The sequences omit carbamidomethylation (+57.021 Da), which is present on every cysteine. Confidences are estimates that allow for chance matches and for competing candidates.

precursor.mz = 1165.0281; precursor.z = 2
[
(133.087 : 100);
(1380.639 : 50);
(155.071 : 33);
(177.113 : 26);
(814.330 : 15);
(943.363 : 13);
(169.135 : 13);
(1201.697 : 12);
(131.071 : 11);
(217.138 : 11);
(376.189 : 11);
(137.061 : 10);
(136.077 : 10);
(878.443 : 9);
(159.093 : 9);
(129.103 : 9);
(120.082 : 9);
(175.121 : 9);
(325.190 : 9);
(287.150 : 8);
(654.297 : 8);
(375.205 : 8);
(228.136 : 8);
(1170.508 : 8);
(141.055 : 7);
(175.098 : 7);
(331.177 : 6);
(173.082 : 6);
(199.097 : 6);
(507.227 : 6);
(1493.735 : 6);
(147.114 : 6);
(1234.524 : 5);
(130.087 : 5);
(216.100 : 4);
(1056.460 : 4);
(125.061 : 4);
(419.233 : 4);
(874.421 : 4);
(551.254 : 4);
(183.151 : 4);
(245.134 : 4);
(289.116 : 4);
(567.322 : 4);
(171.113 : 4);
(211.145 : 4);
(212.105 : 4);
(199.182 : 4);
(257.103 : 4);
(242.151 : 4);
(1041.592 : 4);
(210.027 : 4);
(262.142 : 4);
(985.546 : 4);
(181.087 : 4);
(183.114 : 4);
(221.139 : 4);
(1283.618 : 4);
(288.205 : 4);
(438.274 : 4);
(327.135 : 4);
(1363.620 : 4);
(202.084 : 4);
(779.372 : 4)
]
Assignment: LMSSNSTDLPLNIECFMNDK
Estimated confidence: 99%
Modifications: only the fixed ones
Molecular formula: C97H157N25O35S3
Explained intensity: 33%
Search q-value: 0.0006
Protein: Heat shock protein 105 kDa (HSPH1, Q92598)
Location: 276-295
Protein's organism: Homo sapiens
Measured neutral mass: 2328.042 Da
Order taken from the database: L1-M2, S3-D8, P10-L11
What each peak is: 1380.639 is y(11), 814.330 is y(6), 943.363 is y(7), 217.138 is a(2), 376.189 is y(3), 129.103 is y(1)-18, 120.082 is imm. F, 325.190 is internal PLN, 654.297 is y(5), 1170.508 is y(9), 507.227 is y(4), 1493.735 is y(12), 147.114 is y(1), 130.087 is y(1)-17, 1056.460 is y(8), 245.134 is b(2), 289.116 is internal SSN, 567.322 is internal PLNIE, 262.142 is y(2), 438.274 is internal LPLN, 1363.620 is y(11)-17

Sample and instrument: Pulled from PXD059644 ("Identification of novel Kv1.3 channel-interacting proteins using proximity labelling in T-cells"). organism=Homo sapiens. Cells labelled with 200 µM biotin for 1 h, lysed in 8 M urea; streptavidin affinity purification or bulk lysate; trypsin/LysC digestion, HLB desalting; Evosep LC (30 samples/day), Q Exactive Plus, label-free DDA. Conditions of this sample: strain: Jurkat clone E6-1; material: cells; medium: RPMI-1640 with 10% FBS. Digestion protease: trypsin. Peaks come from MaxQuant's processed lists, in which most multiply charged fragments are given as 1+.